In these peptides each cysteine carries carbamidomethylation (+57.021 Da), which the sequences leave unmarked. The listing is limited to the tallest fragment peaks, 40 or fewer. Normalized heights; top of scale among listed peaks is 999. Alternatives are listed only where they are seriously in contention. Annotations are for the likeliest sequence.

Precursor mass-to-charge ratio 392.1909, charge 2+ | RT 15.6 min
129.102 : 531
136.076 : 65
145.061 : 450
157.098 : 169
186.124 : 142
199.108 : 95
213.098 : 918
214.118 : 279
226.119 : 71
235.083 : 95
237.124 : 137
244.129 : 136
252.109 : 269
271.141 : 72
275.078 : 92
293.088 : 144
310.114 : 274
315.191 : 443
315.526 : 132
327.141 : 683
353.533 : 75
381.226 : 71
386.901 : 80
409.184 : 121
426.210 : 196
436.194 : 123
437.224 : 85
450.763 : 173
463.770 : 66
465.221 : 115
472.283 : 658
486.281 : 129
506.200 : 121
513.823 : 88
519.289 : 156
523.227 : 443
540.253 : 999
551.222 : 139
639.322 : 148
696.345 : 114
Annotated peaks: int(GV-CO) 129.102, b2 145.061, int(GV) 157.098, int(VN-CO) 186.124, y2 213.098, int(VN) 214.118, b3-H2O 226.119, b3 244.129, int(NH) 252.109, int(GVN) 271.141, y3-NH3 310.114, y3 327.141, y4-NH3 409.184, y4 426.210, int(NVNH) 465.221, y5-NH3 523.227, y5 540.253, y6 639.322, y7 696.345
Peptide call: SGVNVNHG [secure, 99%]
Modifications: none
Chemical formula: C31H50N12O12
Mass error: +0.2 ppm
Bonds covered: 6 of 7
Organism: Trichoplusia ni
Cleavage: one end was not made by the enzyme
Stretches of unproven order: H7-G8

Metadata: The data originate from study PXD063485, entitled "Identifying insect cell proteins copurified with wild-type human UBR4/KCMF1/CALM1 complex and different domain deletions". The sample is from Trichoplusia ni. Experimental condition: strain: High Five cells; material: purified recombinant human UBR4/KCMF1/CALM1 complex with copurified insect proteins; extract: HisTrap affinity and size-exclusion purification. Digestion protease: Asp-N. Acquisition details: instrument Orbitrap Exploris 480, fragmentation HCD.